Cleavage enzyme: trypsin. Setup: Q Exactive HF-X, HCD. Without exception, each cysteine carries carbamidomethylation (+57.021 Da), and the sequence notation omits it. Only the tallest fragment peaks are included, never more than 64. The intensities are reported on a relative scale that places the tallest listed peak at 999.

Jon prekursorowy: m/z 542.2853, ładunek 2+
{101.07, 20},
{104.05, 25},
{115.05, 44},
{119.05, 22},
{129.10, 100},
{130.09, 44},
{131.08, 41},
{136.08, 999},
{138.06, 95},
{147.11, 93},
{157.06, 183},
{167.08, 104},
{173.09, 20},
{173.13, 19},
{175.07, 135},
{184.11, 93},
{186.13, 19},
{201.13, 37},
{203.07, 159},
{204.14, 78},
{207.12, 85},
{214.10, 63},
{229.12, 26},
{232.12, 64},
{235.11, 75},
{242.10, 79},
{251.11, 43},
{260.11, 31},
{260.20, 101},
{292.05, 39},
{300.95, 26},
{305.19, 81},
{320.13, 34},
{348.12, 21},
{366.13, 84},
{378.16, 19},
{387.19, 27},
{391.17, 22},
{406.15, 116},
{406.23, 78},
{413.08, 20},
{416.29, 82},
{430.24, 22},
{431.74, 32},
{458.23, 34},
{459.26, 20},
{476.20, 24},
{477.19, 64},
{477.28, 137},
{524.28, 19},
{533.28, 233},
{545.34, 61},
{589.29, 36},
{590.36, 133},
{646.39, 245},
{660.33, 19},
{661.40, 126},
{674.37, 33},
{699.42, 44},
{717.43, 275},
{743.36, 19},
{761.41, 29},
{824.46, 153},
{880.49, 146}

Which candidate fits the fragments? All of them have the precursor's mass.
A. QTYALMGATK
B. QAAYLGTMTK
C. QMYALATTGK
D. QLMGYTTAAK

Option C: QMYALATTGK. In terms of matched b and y ions, the counts are 1 for A, 1 for B, 9 for C and 1 for D.

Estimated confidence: 99%
Peak assignments: a(1) 101.07, immonium M 104.05, y(1)-H2O 129.10, y(1)-NH3 130.09, immonium Y 136.08, y(1) 147.11, AT internal 173.09, y(2)-H2O 186.13, y(2) 204.14, YA-CO internal 207.12, a(2) 232.12, YA internal 235.11, b(2)-H2O 242.10, b(2) 260.11, y(3) 305.19, b(3)-NH3 406.15, y(4) 406.23, y(5)-H2O 459.26, b(4)-H2O 476.20, b(4)-NH3 477.19, y(5) 477.28, precursor-H2O++ 533.28, b(5)-H2O 589.29, y(6) 590.36, b(6)-H2O 660.33, y(7) 661.40, y(8) 824.46